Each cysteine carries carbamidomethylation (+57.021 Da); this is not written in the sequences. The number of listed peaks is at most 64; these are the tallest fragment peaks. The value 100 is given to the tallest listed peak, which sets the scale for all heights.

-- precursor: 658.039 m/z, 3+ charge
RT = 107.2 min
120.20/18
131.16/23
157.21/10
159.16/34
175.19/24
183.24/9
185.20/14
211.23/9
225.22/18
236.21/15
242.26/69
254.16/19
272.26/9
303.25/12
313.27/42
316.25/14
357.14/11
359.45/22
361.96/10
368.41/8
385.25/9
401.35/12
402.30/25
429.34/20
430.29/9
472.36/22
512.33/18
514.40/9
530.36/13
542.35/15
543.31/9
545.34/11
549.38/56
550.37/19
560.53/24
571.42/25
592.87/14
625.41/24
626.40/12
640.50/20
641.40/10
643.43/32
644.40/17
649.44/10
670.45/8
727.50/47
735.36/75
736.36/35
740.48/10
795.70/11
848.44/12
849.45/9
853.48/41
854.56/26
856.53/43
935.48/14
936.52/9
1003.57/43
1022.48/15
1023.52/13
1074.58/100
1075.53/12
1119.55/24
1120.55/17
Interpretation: LPAFITPLPSSLWFVQR
Match probability: 99%
Modifications: none | Formula: C97H146N22O22 | Backbone bonds with an ion: 14 of 16 | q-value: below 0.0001 | Observed mass: 1971.095 Da
Fragment assignments: imm. F at 120.20, imm. W at 159.16, y1 at 175.19, a2 at 183.24, b2 at 211.23, a3 at 254.16, y2 at 303.25, y5^2+ at 368.41, y3-NH3 at 385.25, y3 at 402.30, b4 at 429.34, a5 at 514.40, b5 at 542.35, y4 at 549.38, y4 13C at 550.37, y9^2+ at 560.53, b6-H2O at 625.41, b6-H2O 13C at 626.40, b6 at 643.43, b6 13C at 644.40, y5 at 735.36, y5 13C at 736.36, b7 at 740.48, y6 at 848.44, b8 at 853.48, b8 13C at 854.56, y7 at 935.48, y7 13C at 936.52, y8 at 1022.48, y9 at 1119.55, y9 13C at 1120.55

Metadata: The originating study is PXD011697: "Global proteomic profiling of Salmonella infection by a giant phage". Sample organism: Salmonella phage SPN3US. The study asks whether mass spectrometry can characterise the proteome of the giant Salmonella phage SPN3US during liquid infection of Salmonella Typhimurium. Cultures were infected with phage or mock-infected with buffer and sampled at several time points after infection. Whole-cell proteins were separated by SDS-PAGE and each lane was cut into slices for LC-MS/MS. Proteolysis was carried out with trypsin. Source instrument: Orbitrap Fusion Lumos. Low-resolution MS/MS; allow 0.5 m/z on fragment masses.